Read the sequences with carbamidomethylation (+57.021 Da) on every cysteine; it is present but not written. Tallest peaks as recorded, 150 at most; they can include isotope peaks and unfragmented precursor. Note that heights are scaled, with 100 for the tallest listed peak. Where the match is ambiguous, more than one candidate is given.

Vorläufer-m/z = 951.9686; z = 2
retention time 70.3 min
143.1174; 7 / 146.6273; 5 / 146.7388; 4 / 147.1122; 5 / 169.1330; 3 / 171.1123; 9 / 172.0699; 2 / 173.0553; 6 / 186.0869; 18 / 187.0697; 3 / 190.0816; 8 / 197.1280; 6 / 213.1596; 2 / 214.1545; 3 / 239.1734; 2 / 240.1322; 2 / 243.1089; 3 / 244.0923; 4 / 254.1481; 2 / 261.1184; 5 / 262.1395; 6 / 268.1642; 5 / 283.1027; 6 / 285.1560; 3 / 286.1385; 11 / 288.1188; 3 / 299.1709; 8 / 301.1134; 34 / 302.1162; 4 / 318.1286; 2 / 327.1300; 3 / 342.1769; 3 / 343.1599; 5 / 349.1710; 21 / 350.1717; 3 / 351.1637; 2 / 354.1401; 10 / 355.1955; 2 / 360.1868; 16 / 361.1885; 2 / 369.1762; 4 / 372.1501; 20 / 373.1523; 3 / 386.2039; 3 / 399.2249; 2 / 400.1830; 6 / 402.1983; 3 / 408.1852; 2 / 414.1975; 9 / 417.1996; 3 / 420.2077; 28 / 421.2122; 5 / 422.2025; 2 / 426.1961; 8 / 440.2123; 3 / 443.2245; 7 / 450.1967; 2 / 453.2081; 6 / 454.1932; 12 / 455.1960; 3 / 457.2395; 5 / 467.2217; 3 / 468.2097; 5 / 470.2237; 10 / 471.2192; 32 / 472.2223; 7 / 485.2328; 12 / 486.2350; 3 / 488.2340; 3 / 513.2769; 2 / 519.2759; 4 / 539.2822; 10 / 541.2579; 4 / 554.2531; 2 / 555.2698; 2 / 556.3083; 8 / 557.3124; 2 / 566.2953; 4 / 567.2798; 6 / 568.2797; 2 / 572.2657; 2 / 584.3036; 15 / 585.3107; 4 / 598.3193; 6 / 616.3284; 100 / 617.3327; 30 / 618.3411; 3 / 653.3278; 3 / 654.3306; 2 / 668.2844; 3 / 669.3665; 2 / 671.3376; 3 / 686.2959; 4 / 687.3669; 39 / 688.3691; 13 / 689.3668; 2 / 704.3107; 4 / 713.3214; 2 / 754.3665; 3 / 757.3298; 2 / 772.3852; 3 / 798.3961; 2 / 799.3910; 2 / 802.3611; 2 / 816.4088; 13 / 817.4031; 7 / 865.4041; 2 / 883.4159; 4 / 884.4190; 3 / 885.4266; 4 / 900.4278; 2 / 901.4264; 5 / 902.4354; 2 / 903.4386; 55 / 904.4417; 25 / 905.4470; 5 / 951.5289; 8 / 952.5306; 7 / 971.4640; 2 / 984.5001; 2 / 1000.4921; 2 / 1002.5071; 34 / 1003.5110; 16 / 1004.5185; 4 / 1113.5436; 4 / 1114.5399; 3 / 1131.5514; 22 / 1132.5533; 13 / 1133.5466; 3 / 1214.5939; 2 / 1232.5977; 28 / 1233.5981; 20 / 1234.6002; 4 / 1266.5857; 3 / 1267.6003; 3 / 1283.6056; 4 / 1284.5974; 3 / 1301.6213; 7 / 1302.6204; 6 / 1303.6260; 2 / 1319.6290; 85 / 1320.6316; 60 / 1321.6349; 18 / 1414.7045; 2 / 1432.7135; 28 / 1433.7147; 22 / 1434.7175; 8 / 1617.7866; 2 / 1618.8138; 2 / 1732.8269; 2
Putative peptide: VADGQISTEVSEAPVASDK
Probability correct: 0.99
Theoretical neutral mass: 1901.9218 Da
Error: +0.4 ppm
Explained intensity: 82%
Cleavages seen: 17 of 18
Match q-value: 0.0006
Order taken from the database: V1-A2
Fragment ions:
y1 147.11
y2 262.14
y3 349.17
y4 420.21
y5 519.28
y6 616.33
y7 687.37
y8 816.41
y9 903.44
y10 1002.51
y11 1131.55
y12 1232.60
y13 1319.63
y14 1432.71
y16 1617.79
y17 1732.83
b2 171.11
b3 286.14
b4 343.16
b5 471.22
b6 584.30
b7 671.34
b8 772.39
b9 901.43
b10 1000.49
y4-H2O 402.20
y6-H2O 598.32
y8-H2O 798.40
y9-H2O 885.43
y10-H2O 984.50
y11-H2O 1113.54
y12-H2O 1214.59
y13-H2O 1301.62
y14-H2O 1414.70
b5-H2O 453.21
b5-NH3 454.19
b6-H2O 566.30
b6-NH3 567.28
b7-H2O 653.33
b8-H2O 754.37
b9-H2O 883.42
a2 143.12
a5 443.22
a6 556.31
internal PV-CO 169.13
internal DG 173.06
internal GQ 186.09
internal AD 187.07
internal PV 197.13
internal ADG 244.09
internal APV 268.16
internal SEA 288.12
internal GQI 299.17
internal DGQ 301.11
internal STE 318.13
internal PVAS 355.20
internal ADGQ 372.15
internal GQIS 386.20
internal DGQI 414.20
internal STEV 417.20
internal PVASD 470.22
internal DGQ M+1 302.12
y3 M+1 350.17
internal ADGQ M+1 373.15
y4 M+1 421.21
b5-NH3 M+1 455.20
b5 M+1 472.22
a6 M+1 557.31
b6-NH3 M+1 568.28
b6 M+1 585.31
y6 M+1 617.33
y6 M+2 618.34
b7-H2O M+1 654.33
y7 M+1 688.37
y7 M+2 689.37
b9-H2O M+1 884.42
b9 M+1 902.44
y9 M+1 904.44
y9 M+2 905.45
y10 M+1 1003.51
y10 M+2 1004.52
y11-H2O M+1 1114.54
y11 M+1 1132.55
y12 M+1 1233.60
y12 M+2 1234.60
y13-H2O M+1 1302.62
y13-H2O M+2 1303.63
y13 M+1 1320.63
y13 M+2 1321.63
y14 M+1 1433.71
y14 M+2 1434.72

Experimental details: The sample originates from Mus musculus. Enzyme used for proteolysis: trypsin. Tandem mass spectra were obtained on Q Exactive Plus by means of HCD fragmentation.